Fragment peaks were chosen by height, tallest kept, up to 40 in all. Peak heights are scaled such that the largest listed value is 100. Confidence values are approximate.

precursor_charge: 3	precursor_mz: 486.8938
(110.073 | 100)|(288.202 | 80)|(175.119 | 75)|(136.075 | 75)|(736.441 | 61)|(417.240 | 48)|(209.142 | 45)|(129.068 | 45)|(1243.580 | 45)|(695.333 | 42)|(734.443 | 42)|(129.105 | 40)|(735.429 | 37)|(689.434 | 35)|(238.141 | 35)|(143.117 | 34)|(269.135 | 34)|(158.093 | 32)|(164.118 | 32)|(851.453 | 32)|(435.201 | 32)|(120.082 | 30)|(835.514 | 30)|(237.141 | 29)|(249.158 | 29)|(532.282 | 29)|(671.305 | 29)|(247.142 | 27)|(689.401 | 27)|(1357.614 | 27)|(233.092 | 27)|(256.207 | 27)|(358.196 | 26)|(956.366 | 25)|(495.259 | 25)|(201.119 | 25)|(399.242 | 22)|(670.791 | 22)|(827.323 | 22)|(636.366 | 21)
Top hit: TNYNDRYDEIR
Estimated confidence: 99%
Competing matches: none in contention
Mass error: +4.1 ppm
Share of listed intensity explained: 37%
Backbone bonds with an ion: 8 of 10
Taxon: Mus musculus
Neutral mass: 1457.660 Da
Order taken from the database: Y3-D5
What each peak is:
136.08 imm(Y)
158.09 y1-NH3+
175.12 y1+
288.20 y2+
399.24 y3-H2O+
417.24 y3+
435.20 internal DRY
532.28 y4+
670.79 y10-NH3++
695.33 y5+
851.45 y6+
1243.58 y9+
1357.61 y10+

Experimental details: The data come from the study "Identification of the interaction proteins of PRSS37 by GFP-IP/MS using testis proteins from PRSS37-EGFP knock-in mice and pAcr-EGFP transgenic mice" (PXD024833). Organism of origin: Mus musculus. Experimental condition: material: testis; genotype: PRSS37-EGFP knock-in heterozygous; extract: anti-GFP immunoprecipitation. The peptides result from digestion with trypsin. Source instrument: TripleTOF 5600.